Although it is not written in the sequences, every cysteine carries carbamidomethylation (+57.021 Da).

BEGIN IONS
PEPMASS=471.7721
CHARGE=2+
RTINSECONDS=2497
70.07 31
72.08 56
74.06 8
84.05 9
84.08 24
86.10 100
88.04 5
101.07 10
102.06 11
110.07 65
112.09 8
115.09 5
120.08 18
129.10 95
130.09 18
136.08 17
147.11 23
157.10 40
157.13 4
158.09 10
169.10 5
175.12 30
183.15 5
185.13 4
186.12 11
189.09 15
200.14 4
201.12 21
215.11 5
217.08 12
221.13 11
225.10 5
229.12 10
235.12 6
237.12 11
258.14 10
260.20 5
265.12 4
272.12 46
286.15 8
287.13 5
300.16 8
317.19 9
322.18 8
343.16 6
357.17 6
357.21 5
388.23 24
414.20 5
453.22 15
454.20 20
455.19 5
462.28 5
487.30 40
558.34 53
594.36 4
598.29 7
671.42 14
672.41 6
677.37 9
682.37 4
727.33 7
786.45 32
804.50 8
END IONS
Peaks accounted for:
- 175.12: y1 +R
- 317.19: y3 +AA
- 388.23: y4 +A
- 487.30: y5 +V
- 558.34: y6 +A
- 671.42: y7 +L
- 786.45: y8 +D
- 157.10: b2 +GV
- 272.12: b3 +D
- 158.09: y1-NH3
- 129.10: a2
- 157.13: internal-LA-CO
- 185.13: internal-LA
- 300.16: internal-DLA
- 72.08: immonium V
- 86.10: immonium L/I
- 88.04: immonium D
- 112.09: immonium R-NH3
Assignment: GVDLAVAAAR
Probability: 99%
Competing matches: none
Modifications: none
Theoretical neutral mass: 941.5294 Da
Precursor error: +0.2 ppm
Explained intensity: 53%
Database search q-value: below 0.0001
Species: Paracoccus denitrificans
Neutral mass: 941.530 Da

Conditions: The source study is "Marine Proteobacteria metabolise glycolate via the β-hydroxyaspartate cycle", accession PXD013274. Biological source: Paracoccus denitrificans PD1222. The proteins underwent trypsin digestion. Measurements were performed with Q Exactive as the instrument.